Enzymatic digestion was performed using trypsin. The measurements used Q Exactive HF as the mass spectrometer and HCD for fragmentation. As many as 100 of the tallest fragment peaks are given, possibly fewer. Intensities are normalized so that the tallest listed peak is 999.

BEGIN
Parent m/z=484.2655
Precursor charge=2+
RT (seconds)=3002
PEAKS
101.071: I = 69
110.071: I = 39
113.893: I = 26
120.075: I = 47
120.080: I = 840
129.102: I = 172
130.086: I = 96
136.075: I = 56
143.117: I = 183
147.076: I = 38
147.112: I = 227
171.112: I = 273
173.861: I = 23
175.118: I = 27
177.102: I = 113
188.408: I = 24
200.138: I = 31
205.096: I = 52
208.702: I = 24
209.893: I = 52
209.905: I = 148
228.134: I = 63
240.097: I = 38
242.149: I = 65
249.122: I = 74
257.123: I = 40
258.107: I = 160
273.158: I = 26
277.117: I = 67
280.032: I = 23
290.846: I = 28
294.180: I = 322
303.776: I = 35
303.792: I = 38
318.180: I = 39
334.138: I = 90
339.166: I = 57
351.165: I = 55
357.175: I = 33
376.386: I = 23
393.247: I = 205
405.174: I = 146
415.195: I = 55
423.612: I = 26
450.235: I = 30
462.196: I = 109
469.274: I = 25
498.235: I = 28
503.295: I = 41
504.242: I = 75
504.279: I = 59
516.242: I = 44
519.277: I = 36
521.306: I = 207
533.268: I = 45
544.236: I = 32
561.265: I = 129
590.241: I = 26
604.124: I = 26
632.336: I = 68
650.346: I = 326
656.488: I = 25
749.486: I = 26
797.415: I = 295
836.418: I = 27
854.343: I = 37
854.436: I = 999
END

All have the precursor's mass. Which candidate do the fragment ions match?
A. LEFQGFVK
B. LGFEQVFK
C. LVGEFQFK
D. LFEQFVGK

LGFEQVFK, labeled B. Ion matches (b and y): 3 for A, 9 for B, 3 for C and 2 for D.

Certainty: 99%
What each peak is: 147.112 (y1+) | 294.180 (y2+) | 393.247 (y3+) | 521.306 (y4+) | 650.346 (y5+) | 797.415 (y6+) | 854.436 (y7+) | 171.112 (b2+) | 318.180 (b3+) | 129.102 (y1-H2O+) | 130.086 (y1-NH3+) | 503.295 (y4-H2O+) | 504.279 (y4-NH3+) | 632.336 (y5-H2O+) | 836.418 (y7-H2O+) | 143.117 (a2+) | 177.102 (int GF-CO) | 200.138 (int QV-CO) | 205.096 (int GF) | 228.134 (int QV) | 240.097 (int EQ-H2O) | 249.122 (int FE-CO) | 258.107 (int EQ) | 277.117 (int FE) | 334.138 (int GFE) | 339.166 (int EQV-H2O) | 357.175 (int EQV) | 405.174 (int FEQ) | 462.196 (int GFEQ) | 504.242 (int FEQV) | 101.071 (immonium Q) | 120.080 (immonium F)